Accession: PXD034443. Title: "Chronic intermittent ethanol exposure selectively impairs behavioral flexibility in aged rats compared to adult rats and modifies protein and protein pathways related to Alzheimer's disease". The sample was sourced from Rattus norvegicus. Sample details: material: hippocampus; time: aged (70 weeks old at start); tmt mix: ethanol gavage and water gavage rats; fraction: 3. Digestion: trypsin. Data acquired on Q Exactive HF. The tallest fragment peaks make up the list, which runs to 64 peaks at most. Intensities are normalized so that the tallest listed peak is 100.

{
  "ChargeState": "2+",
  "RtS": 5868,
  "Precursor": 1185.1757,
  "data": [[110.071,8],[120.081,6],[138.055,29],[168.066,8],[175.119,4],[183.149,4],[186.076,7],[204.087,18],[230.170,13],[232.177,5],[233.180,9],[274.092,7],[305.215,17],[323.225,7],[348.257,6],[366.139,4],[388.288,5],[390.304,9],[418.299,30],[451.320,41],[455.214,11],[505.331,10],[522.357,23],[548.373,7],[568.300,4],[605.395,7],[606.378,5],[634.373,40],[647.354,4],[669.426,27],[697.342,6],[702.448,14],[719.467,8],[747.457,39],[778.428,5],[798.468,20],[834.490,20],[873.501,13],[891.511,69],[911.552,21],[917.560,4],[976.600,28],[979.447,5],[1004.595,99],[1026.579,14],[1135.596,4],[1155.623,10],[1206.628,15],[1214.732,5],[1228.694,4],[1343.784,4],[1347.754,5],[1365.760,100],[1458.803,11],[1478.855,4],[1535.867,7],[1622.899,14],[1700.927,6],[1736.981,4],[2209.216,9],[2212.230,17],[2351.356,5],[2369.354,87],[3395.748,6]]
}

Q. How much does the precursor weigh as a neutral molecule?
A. 2368.337 Da, obtained as 2 × (m/z − 1.00728).

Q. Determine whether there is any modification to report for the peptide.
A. Reportable modification: yes; a TMTpro tag on the N-terminus and a TMTpro tag on K16.

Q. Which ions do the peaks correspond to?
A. y1 451.32, y2 522.36, y3 669.43, y4 798.47, y5 911.55, y6 1026.58, y7 1155.62, y9 1365.76, y10 1478.86, y11 1535.87, y12 1622.90, b1 418.30, b2 505.33, b3 634.37, b4 747.46, b5 834.49, b6 891.51, b7 1004.60, b9 1214.73, b10 1343.78, b11 1458.80, b13 1700.93, y9-H2O 1347.75, b6-H2O 873.50, a1 390.30, a3 606.38, a4 719.47, a7 976.60, parent 2369.35, int PLED 455.21, int PLEDI 568.30, int PLEDIE 697.34, imm. F 120.08, whole tag 305.22

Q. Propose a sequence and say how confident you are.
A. [+304.2071]-LSEISGIPLEDIEFAK[+304.2071]
Probability correct: 0.99